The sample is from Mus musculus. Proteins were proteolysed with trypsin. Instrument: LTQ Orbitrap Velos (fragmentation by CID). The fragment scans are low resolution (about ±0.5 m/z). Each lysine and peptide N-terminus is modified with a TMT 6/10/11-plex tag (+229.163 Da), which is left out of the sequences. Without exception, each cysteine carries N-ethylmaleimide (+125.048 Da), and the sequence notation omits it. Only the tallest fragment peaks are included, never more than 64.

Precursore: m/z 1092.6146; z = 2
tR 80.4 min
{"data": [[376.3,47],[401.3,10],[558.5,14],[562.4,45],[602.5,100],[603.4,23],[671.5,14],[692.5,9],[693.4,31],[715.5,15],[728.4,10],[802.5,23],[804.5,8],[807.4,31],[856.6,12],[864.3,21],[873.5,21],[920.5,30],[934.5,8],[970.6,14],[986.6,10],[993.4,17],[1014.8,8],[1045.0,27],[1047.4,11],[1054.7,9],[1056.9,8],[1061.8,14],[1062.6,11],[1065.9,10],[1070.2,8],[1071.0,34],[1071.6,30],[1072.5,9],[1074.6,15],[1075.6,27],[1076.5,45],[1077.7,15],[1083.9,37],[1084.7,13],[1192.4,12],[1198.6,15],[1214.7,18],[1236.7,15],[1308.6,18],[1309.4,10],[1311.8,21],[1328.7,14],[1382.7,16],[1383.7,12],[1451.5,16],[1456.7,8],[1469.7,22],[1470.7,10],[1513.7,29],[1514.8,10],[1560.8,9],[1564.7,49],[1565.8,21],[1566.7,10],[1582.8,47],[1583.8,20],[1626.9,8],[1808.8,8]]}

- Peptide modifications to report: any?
  None.

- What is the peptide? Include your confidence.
  TLNLGQNCIASLPEK (confidence 99%)

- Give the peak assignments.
  376.3 y1; 558.5 b3; 602.5 y3; 603.4 y3 isotope; 671.5 b4; 715.5 y4; 728.4 b5; 802.5 y5; 856.6 b6; 873.5 y6; 970.6 b7; 986.6 y7; 1083.9 prec-H2O++; 1198.6 b8; 1214.7 y8; 1328.7 y9; 1382.7 b10; 1383.7 b10 isotope; 1456.7 y10; 1469.7 b11; 1470.7 b11 isotope; 1513.7 y11; 1514.8 y11 isotope; 1582.8 b12; 1583.8 b12 isotope; 1626.9 y12; 1808.8 b14